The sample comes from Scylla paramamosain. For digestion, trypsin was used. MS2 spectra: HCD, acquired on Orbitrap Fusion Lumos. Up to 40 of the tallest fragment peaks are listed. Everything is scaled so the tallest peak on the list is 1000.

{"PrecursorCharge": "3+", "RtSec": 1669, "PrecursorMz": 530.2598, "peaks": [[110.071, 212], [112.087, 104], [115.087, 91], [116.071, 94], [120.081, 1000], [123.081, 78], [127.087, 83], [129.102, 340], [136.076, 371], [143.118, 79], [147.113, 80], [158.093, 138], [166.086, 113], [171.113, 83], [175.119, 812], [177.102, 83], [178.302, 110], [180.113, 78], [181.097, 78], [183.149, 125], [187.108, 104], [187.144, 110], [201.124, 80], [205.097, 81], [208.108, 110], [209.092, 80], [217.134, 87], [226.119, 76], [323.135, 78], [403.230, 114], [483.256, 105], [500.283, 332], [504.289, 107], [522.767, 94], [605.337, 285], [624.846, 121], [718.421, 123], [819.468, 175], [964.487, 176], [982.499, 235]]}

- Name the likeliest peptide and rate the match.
  FGTSDVM[+31.9898]TLTNSKR (good, 90%)

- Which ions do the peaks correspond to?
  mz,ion
175.119,y1 +R
504.289,y4 +NSK
605.337,y5 +T
718.421,y6 +L
819.468,y7 +T
982.499,y8 +M[+31.9898]
205.097,b2 +FG
158.093,y1-17
964.487,y8-18
177.102,a2
112.087,immonium R-17
120.081,immonium F

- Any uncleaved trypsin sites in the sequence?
  1, C-terminal to K13.